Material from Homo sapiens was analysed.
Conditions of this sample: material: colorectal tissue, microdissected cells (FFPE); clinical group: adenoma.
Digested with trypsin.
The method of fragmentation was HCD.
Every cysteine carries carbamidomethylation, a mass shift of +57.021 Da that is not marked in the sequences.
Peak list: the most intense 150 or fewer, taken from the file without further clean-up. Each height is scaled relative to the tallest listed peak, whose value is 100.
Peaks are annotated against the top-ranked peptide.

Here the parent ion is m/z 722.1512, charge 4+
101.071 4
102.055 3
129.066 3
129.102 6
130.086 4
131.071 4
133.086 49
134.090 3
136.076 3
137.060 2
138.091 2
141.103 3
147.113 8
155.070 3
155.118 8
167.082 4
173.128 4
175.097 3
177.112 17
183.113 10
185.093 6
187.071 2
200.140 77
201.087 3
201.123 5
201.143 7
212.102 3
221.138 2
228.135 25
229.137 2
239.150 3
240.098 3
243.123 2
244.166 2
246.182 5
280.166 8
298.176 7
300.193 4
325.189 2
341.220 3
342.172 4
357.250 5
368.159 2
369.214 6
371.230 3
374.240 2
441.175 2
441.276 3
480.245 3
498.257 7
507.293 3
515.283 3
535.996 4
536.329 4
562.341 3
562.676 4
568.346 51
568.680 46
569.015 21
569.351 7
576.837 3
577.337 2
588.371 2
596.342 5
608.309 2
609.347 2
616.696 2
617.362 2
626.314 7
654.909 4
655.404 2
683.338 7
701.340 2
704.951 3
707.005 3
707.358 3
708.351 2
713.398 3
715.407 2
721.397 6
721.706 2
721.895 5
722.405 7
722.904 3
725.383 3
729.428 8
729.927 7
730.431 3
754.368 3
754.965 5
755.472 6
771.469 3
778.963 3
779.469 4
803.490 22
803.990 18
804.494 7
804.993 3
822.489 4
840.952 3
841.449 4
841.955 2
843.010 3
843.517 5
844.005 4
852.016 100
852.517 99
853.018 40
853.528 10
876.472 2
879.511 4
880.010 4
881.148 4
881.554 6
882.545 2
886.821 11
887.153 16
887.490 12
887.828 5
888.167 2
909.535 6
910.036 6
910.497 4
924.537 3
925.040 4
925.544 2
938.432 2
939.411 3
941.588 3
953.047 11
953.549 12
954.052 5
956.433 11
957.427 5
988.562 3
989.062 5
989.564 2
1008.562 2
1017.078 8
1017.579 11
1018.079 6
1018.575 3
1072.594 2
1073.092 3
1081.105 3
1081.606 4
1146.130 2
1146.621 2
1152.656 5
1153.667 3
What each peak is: y1 at 147.113, y2 at 246.182, y3 at 374.240, y4++ at 244.166, y5 at 588.371, y8 at 881.554, y8++ at 441.276, y12++ at 654.909, y14++ at 754.965, y15++ at 803.490, y15+++ at 535.996, y16++ at 852.016, y16+++ at 568.346, y17++ at 909.535, y18++ at 953.047, y19++ at 988.562, y20++ at 1017.078, y21++ at 1081.105, b2 at 228.135, b3 at 325.189, b6 at 596.342, y1-H2O at 129.102, y1-NH3 at 130.086, y16-H2O++ at 843.010, y20-NH3++ at 1008.562, y21-NH3++ at 1072.594, b5-H2O at 507.293, a2 at 200.140, internal-GA at 129.066, internal-PS-H2O at 167.082, internal-SL-CO at 173.128, internal-SL-H2O at 183.113, internal-PS at 185.093, internal-SL at 201.123, internal-LPS-H2O at 280.166, internal-LPS at 298.176, internal-LQV at 341.220, internal-PSLA at 369.214, immonium Q at 101.071, a2 iso1 at 201.143, b2 iso1 at 229.137, y15+++ iso1 at 536.329, y16+++ iso1 at 568.680, y16+++ iso2 at 569.015, y16+++ iso3 at 569.351, y14++ iso1 at 755.472, y15++ iso1 at 803.990, y15++ iso2 at 804.494, y15++ iso3 at 804.993, y16-H2O++ iso1 at 843.517, y16++ iso1 at 852.517, y16++ iso2 at 853.018, y17++ iso1 at 910.036, y18++ iso1 at 953.549, y18++ iso2 at 954.052, y19++ iso1 at 989.062, y19++ iso2 at 989.564, y20++ iso1 at 1017.579, y20++ iso2 at 1018.079, y20++ iso3 at 1018.575, y21-NH3++ iso1 at 1073.092, y21++ iso1 at 1081.606
First choice: NLPSLAKQGASDPPTVASRLPPVTLQVK selected as M+1
Estimated probability: 65%
Competing matches: NLPSLAKQ[Deamidated]GASDPPTVASRLPPVTLQVK, probability 25%
The 1 Da shift has two readings: isotope or deamidation.